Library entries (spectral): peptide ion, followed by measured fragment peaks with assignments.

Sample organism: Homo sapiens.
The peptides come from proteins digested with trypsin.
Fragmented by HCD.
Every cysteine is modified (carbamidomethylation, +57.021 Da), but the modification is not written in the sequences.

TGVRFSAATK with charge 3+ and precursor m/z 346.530
110.072 : 23, 112.088 : 13 = R-NH3 immonium, 115.087 : 21, 120.081 : 87 = F immonium, 129.102 : 397 = y1-H2O,
130.086 : 258 = y1-NH3, 131.081 : 81 = a2, 136.076 : 129, 139.086 : 41, 147.112 : 263 = y1,
159.076 : 88 = b2, 169.134 : 19, 185.246 : 17, 213.991 : 16, 218.148 : 27,
219.149 : 37, 221.103 : 22, 222.354 : 17, 230.149 : 53 = a3, 233.293 : 16,
235.119 : 45, 247.143 : 45, 248.160 : 196 = y2, 249.096 : 58, 255.018 : 31,
260.238 : 17, 262.985 : 24, 284.008 : 141, 284.170 : 29, 303.575 : 21,
313.024 : 166, 313.198 : 34 = int GVR, 319.198 : 50 = y3, 331.185 : 24, 335.167 : 19,
339.854 : 29, 342.399 : 22, 366.211 : 47, 372.712 : 24, 381.222 : 37,
390.233 : 40 = y4, 390.720 : 75 = y7²⁺, 440.255 : 317 = y8²⁺, 451.243 : 26, 459.759 : 125 = y9-H2O²⁺,
468.765 : 1000 = y9²⁺, 529.282 : 48, 530.276 : 26, 604.349 : 34, 616.345 : 27,
618.334 : 111, 624.337 : 29 = y6, 632.356 : 42, 656.379 : 25, 661.379 : 137,
662.373 : 43, 689.369 : 354, 705.413 : 28, 719.386 : 45 = b7, 746.406 : 42,
762.424 : 97 = y7-H2O, 772.408 : 29 = b8-H2O, 790.415 : 214 = b8, 969.370 : 27
Certainty: 99%

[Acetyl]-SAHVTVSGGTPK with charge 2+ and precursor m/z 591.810
110.071 : 518 = H immonium, 129.102 : 132 = y1-H2O, 130.065 : 34, 147.112 : 66 = y1, 148.930 : 36,
209.141 : 47 = int HV-CO, 226.153 : 105 = y2-H2O, 228.489 : 48, 237.134 : 71 = int HV, 244.164 : 693 = y2,
310.149 : 296 = a3, 313.022 : 61, 338.145 : 1000 = b3, 409.219 : 90 = a4, 437.213 : 469 = b4,
442.784 : 55, 482.764 : 74 = y10-H2O²⁺, 491.766 : 121 = y10²⁺, 492.277 : 61, 538.262 : 127 = b5,
546.283 : 112 = y6, 582.800 : 491 = p-H2O²⁺, 619.321 : 87 = b6-H2O, 645.354 : 100 = y7, 728.391 : 274 = y8-H2O,
746.402 : 961 = y8, 827.460 : 245 = y9-H2O, 838.399 : 84 = b9, 845.466 : 546 = y9, 921.431 : 77 = b10-H2O
Certainty: 99%

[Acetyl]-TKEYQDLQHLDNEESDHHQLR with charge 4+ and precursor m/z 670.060
110.072 : 280 = H immonium, 113.071 : 468, 129.102 : 502, 130.065 : 124, 136.075 : 72 = Y immonium,
159.092 : 146, 175.119 : 162 = y1, 230.128 : 66, 258.123 : 83, 277.163 : 94 = y4²⁺,
345.693 : 401 = y5²⁺, 383.192 : 91 = b3-H2O, 401.202 : 118 = b3, 416.261 : 146 = y3, 446.720 : 80 = y7²⁺,
543.918 : 170 = y13³⁺, 553.321 : 294 = y4, 580.930 : 62, 581.269 : 75, 624.295 : 124 = y15³⁺,
629.789 : 59, 630.045 : 92, 630.290 : 124, 632.785 : 83 = y10²⁺, 634.297 : 235 = y20⁴⁺,
634.548 : 191 = y20⁴⁺ 13C, 661.304 : 139, 661.549 : 73, 662.638 : 59 = y16³⁺, 665.284 : 179,
665.551 : 169 = p-H2O⁴⁺, 665.807 : 401 = p-NH3⁴⁺, 666.057 : 303 = p-NH3⁴⁺ 13C, 690.288 : 219, 690.799 : 121,
699.316 : 59, 699.653 : 118, 716.644 : 69, 730.643 : 70, 730.978 : 127,
742.313 : 70, 746.841 : 283 = y12²⁺, 748.334 : 68, 754.003 : 68, 759.679 : 192 = y18³⁺,
768.989 : 71, 792.678 : 82, 793.003 : 79, 796.691 : 168, 802.694 : 271 = y19³⁺,
806.867 : 69, 807.347 : 166 = b6, 815.371 : 296 = y13²⁺, 829.679 : 75, 849.027 : 91,
854.694 : 482, 855.027 : 1000, 870.885 : 58 = y14-NH3²⁺, 871.383 : 80 = y14-NH3²⁺ 13C, 879.396 : 59 = y14²⁺,
993.461 : 102 = y16²⁺, 994.444 : 125, 1048.484 : 67 = b8, 1049.487 : 80 = b8 13C
Certainty: 99%

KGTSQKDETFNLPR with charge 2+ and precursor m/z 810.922
127.040 : 99, 129.103 : 1000, 136.076 : 243, 138.055 : 132, 147.113 : 223,
159.077 : 94 = int GT, 168.066 : 116, 171.076 : 84, 175.119 : 498 = y1, 185.091 : 79,
186.123 : 91 = b2, 203.103 : 119, 204.087 : 110, 216.097 : 136 = int SQ, 226.118 : 86,
240.134 : 105, 249.053 : 672, 249.159 : 229, 255.145 : 330 = y2-NH3, 267.062 : 304,
272.172 : 499 = y2, 287.172 : 87 = b3, 374.205 : 84 = b4, 391.233 : 77, 414.201 : 82,
442.228 : 119, 502.262 : 80 = b5, 560.294 : 106 = y9²⁺, 567.278 : 90, 609.304 : 101,
614.330 : 120, 630.352 : 101 = b6, 646.369 : 112 = y5, 648.331 : 119, 678.360 : 123,
694.329 : 82, 713.322 : 94, 718.378 : 90, 719.374 : 138, 738.369 : 97 = y13-NH3²⁺,
746.872 : 258 = y13²⁺, 747.419 : 404 = y6, 750.417 : 78, 789.413 : 118, 794.392 : 115,
795.469 : 280, 801.911 : 284 = p-H2O²⁺, 802.421 : 464, 803.393 : 85, 848.411 : 97,
874.438 : 160 = b8, 876.456 : 563 = y7, 991.486 : 836 = y8, 992.487 : 843 = y8 13C, 1076.516 : 87,
1104.547 : 87 = b10-H2O, 1119.579 : 575 = y9, 1148.581 : 289, 1149.543 : 247, 1173.591 : 90,
1230.619 : 128 = y10-NH3, 1247.658 : 96, 1255.556 : 82, 1493.743 : 111
Certainty: 99%